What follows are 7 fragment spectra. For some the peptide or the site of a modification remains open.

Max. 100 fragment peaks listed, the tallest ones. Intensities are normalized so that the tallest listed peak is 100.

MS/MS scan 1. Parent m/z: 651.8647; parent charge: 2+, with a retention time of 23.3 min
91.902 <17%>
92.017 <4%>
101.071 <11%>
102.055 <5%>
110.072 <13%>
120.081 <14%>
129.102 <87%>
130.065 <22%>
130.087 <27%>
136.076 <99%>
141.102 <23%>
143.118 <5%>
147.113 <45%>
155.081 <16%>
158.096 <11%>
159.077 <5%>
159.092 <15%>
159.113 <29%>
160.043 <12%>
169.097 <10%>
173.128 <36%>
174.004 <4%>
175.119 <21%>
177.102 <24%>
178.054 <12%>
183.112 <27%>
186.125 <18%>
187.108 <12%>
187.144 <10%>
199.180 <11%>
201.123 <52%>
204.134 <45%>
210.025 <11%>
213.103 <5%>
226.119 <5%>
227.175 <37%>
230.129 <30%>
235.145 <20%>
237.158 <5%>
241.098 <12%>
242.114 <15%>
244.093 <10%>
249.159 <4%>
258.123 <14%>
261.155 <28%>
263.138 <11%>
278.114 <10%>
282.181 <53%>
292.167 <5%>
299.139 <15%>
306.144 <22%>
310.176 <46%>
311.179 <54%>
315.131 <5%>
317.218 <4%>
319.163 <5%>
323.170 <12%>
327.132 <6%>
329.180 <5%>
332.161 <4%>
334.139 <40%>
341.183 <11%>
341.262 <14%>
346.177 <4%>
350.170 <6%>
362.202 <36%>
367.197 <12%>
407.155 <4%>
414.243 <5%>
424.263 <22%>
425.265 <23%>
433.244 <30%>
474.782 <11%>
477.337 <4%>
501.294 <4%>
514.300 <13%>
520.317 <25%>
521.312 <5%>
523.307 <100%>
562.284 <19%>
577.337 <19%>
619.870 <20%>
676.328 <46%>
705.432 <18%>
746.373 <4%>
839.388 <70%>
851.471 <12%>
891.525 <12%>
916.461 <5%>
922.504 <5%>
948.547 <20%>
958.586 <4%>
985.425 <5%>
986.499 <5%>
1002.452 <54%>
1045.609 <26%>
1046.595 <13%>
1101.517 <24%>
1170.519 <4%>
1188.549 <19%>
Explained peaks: 147.113 is y1 +K, 310.176 is y2 +Y, 520.317 is y4 +PI, 705.432 is y5 +K(cam), 891.525 is y7 +SV, 948.547 is y8 +G, 474.782 is y8++, 1045.609 is y9 +P, 523.307 is y9++, 258.123 is b2 +WA, 129.102 is y1-H2O, 130.087 is y1-NH3, 292.167 is y2-H2O, 514.300 is y9-H2O++, 230.129 is a2, 226.119 is internal APG, 242.114 is internal PGS, 341.183 is internal PGSV, 136.076 is imm(Y), 159.092 is imm(W)
Peptide call: WAPGSVK(cam)PIYK (70%); anything else (30%)
Precursor neutral mass: 1301.715 Da

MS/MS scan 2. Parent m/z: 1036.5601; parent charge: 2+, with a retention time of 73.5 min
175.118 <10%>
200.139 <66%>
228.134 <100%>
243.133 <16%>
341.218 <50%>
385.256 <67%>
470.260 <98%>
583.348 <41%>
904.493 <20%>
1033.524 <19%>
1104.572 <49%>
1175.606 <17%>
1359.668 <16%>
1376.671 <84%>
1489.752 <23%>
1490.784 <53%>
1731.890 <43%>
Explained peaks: 175.118 is y1 +R, 385.256 is y3 +PI, 904.493 is y7, 1033.524 is y8 +E, 1104.572 is y9 +A, 1175.606 is y10 +A, 1376.671 is y12 +SN, 1489.752 is y13 +I, 1731.890 is y15 +EI, 228.134 is b2 +(cam)-GL, 341.218 is b3 +I, 470.260 is b4 +E, 583.348 is b5 +I, 1359.668 is y12-NH3, 200.139 is a2, 243.133 is internal IE
Peptide call: (cam)-GLIEIISNAAEYENIPIR (75%); anything else (25%)
Precursor neutral mass: 2071.106 Da

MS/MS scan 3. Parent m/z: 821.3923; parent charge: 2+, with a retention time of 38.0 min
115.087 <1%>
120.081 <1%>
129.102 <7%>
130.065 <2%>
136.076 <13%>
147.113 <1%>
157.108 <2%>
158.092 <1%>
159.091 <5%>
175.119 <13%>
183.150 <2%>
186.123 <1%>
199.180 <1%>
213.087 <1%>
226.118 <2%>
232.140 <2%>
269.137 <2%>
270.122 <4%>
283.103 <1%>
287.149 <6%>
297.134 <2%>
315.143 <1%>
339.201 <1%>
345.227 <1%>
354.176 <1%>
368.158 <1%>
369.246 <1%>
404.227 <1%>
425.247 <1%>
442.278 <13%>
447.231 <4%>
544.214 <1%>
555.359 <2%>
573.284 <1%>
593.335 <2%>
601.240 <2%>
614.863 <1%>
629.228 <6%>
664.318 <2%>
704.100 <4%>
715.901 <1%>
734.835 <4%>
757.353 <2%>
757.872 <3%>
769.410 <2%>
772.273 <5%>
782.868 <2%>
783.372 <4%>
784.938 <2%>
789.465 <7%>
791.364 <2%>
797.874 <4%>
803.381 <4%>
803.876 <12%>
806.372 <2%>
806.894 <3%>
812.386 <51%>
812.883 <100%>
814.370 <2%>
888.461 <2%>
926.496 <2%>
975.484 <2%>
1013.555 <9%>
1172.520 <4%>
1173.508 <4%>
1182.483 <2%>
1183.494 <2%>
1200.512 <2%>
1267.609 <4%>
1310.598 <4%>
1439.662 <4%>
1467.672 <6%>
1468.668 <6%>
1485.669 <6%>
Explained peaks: 175.119 is y1 +R, 232.140 is y2 +G, 345.227 is y3 +L, 442.278 is y4 +P, 555.359 is y5 +L, 789.465 is y7 +YA, 1013.555 is y9 +SH, 664.318 is y11++ +YE(na), 757.353 is y12++ +W, 315.143 is b2 +QW, 629.228 is b4 +YE(na), 544.214 is b8++, 1200.512 is b9 +L, 1467.672 is b12 +PLG, 157.108 is y1-H2O, 158.092 is y1-NH3, 425.247 is y4-NH3, 1310.598 is y11-NH3, 297.134 is b2-H2O, 1182.483 is b9-H2O, 1183.494 is b9-NH3, 287.149 is a2, 601.240 is a4, 1172.520 is a9, 1439.662 is a12, 812.386 is precursor-H2O++, 812.883 is precursor-NH3++, 136.076 is imm(Y), 159.091 is imm(W), 1468.668 is b12 13C
Peptide call: QWYESHYALPLGR plus a sodium ion in place of a proton (+21.982 Da), site not determined (90%)
Precursor neutral mass: 1640.770 Da

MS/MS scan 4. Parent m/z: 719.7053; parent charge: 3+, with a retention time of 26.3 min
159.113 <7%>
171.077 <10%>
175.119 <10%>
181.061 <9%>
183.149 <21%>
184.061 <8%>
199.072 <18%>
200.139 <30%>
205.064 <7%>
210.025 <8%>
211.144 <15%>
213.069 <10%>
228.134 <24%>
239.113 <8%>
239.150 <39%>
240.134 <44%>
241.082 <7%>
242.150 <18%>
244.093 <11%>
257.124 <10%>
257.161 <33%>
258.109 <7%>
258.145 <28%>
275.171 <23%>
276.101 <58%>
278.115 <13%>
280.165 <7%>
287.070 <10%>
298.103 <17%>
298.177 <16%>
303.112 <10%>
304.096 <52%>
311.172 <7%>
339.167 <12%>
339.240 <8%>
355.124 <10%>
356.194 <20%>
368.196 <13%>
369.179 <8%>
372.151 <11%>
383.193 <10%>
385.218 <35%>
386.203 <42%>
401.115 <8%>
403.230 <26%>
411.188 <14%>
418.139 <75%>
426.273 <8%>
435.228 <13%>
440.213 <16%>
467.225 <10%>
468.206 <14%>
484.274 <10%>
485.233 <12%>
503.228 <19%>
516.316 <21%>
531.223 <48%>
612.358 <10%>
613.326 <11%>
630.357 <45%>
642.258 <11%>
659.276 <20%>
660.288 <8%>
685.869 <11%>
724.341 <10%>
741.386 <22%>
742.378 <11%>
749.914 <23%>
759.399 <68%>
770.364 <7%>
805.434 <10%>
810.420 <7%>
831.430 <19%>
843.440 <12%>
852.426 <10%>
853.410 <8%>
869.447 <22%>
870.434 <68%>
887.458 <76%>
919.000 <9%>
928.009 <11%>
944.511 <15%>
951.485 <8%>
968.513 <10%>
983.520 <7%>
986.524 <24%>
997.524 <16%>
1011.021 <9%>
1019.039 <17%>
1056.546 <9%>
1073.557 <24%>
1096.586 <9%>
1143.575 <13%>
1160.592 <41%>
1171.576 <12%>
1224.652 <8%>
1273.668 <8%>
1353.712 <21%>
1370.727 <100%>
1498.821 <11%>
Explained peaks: 275.171 is y2 +QK, 403.230 is y3 +Q, 516.316 is y4 +I, 630.357 is y5 +N, 759.399 is y6 +E, 887.458 is y7 +Q, 986.524 is y8 +V, 1073.557 is y9 +S, 1160.592 is y10 +S, 1273.668 is y11 +L, 1370.727 is y12 +P, 685.869 is y12++, 1498.821 is y13 +K, 749.914 is y13++, 304.096 is b2 +C(cam)E(me), 418.139 is b3 +N, 531.223 is b4 +I, 659.276 is b5 +Q, 1171.576 is b10, 257.161 is y2-H2O, 258.145 is y2-NH3, 385.218 is y3-H2O, 386.203 is y3-NH3, 613.326 is y5-NH3, 741.386 is y6-H2O, 742.378 is y6-NH3, 869.447 is y7-H2O, 870.434 is y7-NH3, 435.228 is y7-H2O++, 968.513 is y8-H2O, 1353.712 is y12-NH3, 805.434 is y14-NH3++, 919.000 is y16-NH3++, 401.115 is b3-NH3, 642.258 is b5-NH3, 276.101 is a2, 503.228 is a4, 1143.575 is a10, 183.149 is internal PL-CO, 200.139 is internal NI-CO, 211.144 is internal PL, 228.134 is internal NI, 242.150 is internal IQ, 244.093 is internal EN, 257.124 is internal QQ, 258.109 is internal E(me)N, 280.165 is internal PLS-H2O, 298.177 is internal PLS, 339.240 is internal KPL, 356.194 is internal NIQ, 372.151 is internal QEN, 426.273 is internal KPLS, 484.274 is internal PLSSV, 485.233 is internal QENI
Peptide call: C(cam)E(me)NIQKPLSSVQENIQQK (90%)
Precursor neutral mass: 2156.094 Da

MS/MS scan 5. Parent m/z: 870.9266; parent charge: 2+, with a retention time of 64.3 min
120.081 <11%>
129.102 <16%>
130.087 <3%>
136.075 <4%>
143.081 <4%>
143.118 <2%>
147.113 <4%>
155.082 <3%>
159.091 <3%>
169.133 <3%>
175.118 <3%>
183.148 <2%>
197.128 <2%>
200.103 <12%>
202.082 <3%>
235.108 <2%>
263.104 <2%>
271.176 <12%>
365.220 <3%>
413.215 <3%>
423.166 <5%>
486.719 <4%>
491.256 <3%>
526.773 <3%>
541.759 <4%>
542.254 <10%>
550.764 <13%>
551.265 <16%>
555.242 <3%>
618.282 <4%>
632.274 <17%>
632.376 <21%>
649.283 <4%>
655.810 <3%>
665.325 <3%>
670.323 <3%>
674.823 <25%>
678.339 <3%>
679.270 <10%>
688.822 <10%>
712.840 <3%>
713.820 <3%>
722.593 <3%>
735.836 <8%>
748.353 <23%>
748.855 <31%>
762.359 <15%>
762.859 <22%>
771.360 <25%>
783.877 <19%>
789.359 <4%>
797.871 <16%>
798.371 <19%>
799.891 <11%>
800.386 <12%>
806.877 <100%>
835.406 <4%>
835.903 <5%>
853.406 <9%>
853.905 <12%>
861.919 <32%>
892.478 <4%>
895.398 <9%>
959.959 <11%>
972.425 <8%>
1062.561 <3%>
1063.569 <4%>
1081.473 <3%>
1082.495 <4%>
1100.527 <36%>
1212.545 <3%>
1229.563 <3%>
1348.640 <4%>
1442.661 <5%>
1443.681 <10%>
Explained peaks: 147.113 is y1 +K, 365.220 is y3 +FA, 632.376 is y6 +PGL, 1229.563 is y10, 1442.661 is y12 +NV, 799.891 is y14++ +GV, 835.406 is y15++ +A, 143.081 is b2 +AA, 200.103 is b3 +G, 413.215 is b5 +VN, 679.270 is b7 +VE(ca), 129.102 is y1-H2O, 130.087 is y1-NH3, 1212.545 is y10-NH3, 655.810 is y11-H2O++, 712.840 is y12-H2O++, 762.859 is y13-NH3++, 861.919 is precursor-H2O++, 120.081 is imm(F), 159.091 is imm(W), 800.386 is y14++ 13C, 835.903 is y15++ 13C
Peptide call: AAGVNVEPFWPGLFAK and a calcium ion in place of two protons (+37.947 Da), position not fixed by the fragments (90%)
Precursor neutral mass: 1739.839 Da

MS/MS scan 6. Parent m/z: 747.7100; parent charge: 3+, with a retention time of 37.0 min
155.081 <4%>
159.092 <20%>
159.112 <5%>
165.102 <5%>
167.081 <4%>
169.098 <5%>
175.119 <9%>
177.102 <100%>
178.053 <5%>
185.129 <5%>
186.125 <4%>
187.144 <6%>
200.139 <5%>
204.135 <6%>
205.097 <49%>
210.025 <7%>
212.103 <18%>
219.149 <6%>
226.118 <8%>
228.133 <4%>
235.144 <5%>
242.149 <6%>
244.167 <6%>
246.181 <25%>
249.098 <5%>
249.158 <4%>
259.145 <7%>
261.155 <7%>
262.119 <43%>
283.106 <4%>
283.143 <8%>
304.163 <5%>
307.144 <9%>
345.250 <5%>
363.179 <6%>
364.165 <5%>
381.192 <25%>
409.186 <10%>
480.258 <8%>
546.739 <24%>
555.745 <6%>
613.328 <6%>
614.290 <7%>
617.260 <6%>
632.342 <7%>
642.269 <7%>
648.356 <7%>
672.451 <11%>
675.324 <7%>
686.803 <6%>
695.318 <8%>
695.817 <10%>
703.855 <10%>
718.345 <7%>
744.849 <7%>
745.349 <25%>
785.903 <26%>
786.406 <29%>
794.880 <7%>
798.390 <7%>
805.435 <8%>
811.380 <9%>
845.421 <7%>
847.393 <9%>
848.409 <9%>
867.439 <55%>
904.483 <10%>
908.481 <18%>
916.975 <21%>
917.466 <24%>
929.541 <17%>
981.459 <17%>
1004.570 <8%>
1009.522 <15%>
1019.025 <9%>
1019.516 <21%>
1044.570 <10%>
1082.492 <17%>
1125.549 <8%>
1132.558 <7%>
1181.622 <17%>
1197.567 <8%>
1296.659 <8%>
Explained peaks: 246.181 is y2 +VK, 345.250 is y3 +V, 244.167 is y5++ +AA, 672.451 is y6 +K(cam), 929.541 is y9 +AAD, 1044.570 is y10 +D, 1181.622 is y11 +H, 785.903 is y14++ +FQN, 867.439 is y15++ +Y, 916.975 is y16++ +V, 1019.025 is y18++ +GF, 205.097 is b2 +GF, 262.119 is b3 +G, 409.186 is b4 +F, 1197.567 is b10, 703.855 is y13-NH3++, 177.102 is a2, 381.192 is a4, 242.149 is internal AAV, 786.406 is y14++ 13C
Peptide call: GFGFVYFQNHDAADK(cam)AAVVK (65%); GFGFVYFQNHDAAD(cam)KAAVVK (5%); anything else (30%)
Precursor neutral mass: 2240.108 Da

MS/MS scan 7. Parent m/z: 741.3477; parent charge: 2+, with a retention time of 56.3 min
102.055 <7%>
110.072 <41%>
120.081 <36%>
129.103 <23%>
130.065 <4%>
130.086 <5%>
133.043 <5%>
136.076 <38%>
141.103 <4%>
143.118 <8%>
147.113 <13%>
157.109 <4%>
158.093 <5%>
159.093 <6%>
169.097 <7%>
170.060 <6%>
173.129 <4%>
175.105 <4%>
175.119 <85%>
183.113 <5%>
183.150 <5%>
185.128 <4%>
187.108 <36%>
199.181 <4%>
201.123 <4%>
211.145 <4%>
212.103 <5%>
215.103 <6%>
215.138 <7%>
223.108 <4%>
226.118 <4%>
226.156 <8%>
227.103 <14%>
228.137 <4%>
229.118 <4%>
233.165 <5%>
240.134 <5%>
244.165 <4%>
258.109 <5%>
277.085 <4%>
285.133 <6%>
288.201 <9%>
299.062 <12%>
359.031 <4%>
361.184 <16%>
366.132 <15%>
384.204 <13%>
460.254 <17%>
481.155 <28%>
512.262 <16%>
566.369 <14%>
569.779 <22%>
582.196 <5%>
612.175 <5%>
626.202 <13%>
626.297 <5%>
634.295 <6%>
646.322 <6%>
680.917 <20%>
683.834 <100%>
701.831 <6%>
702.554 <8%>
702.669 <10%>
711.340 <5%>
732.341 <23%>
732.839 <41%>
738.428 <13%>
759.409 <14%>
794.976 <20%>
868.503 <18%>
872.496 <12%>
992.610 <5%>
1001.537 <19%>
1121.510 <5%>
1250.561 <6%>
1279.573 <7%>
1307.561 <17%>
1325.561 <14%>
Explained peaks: 175.119 is y1 +R, 361.184 is y3 +GE, 460.254 is y4 +V, 646.322 is y5 +W, 759.409 is y6 +L, 872.496 is y7 +I, 1001.537 is y8 +E, 634.295 is y10++ +E(na)D, 683.834 is y11++ +V, 215.103 is b2 +DV, 366.132 is b3 +E(na), 481.155 is b4 +D, 1121.510 is b9, 1307.561 is b11 +GE, 157.109 is y1-H2O, 158.093 is y1-NH3, 1250.561 is y10-NH3, 187.108 is a2, 1279.573 is a11, 732.341 is precursor-H2O++, 732.839 is precursor-NH3++, 102.055 is imm(E), 159.093 is imm(W)
Peptide call: DVEDEILWVGER + a sodium ion in place of a proton (+21.982 Da) (site open) (90%)
Precursor neutral mass: 1480.681 Da

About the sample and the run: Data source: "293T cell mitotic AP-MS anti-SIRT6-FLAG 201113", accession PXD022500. Material from Homo sapiens was analysed. The study asks how SIRT6 and the anaphase-promoting complex (APC/C) regulate each other during mitosis. HEK293T cells stably expressing FLAG-tagged SIRT6 or an empty vector were arrested in mitosis with paclitaxel, and anti-FLAG immunoprecipitates were analysed by affinity purification mass spectrometry to find SIRT6 interaction partners. Recorded for this sample: strain: HEK293T; material: cells; treatment: paclitaxel (mitotic arrest); time: mitosis; medium: DMEM with 10% fetal bovine serum; extract: anti-FLAG immunoprecipitation, in-gel digest. The proteins were cleaved with trypsin. Run on Q Exactive HF, fragmented with HCD.